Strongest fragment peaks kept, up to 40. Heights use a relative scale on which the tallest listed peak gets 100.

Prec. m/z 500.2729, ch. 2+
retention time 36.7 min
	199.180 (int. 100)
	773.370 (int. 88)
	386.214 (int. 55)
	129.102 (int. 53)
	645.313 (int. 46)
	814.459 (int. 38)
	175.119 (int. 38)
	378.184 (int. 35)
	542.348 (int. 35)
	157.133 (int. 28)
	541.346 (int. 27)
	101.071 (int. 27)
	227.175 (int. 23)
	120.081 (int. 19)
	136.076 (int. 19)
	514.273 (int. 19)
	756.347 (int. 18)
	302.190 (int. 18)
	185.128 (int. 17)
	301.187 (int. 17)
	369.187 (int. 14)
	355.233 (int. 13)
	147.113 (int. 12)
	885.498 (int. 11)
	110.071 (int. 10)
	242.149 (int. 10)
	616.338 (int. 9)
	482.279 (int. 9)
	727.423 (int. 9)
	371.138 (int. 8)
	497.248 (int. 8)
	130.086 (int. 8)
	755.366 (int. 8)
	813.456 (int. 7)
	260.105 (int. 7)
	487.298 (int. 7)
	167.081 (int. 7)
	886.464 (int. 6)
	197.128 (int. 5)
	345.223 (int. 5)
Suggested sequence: LIQMQPNR
Certainty: 99%
Mods: none; Chemical formula: C42H74N14O12S; Calculated mass: 998.5331 Da; Intensity explained: 53%; Protein: Testis-expressed protein 10 (Tex10, Q3URQ0); Taxon: Mus musculus
Fragment assignments:
Q immonium: 101.071
y1: 175.119
a2: 199.180
b2: 227.175
internal IQ: 242.149
internal QM: 260.105
b3: 355.233
y3-NH3: 369.187
y3: 386.214
y4-NH3: 497.248
y4: 514.273
y5: 645.313
y6-NH3: 756.347
y6: 773.370
y7: 886.464

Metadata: Sample organism: Mus musculus. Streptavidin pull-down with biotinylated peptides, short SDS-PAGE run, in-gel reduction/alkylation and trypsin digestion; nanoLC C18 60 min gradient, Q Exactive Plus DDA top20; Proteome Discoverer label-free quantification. The sample: strain: E14 mouse embryonic stem cells; material: cell lysate; genotype: stable expression of human PADI4; extract: cyclic peptide pull-down. Digestion of the proteins employed trypsin. Ion dissociation was performed by HCD.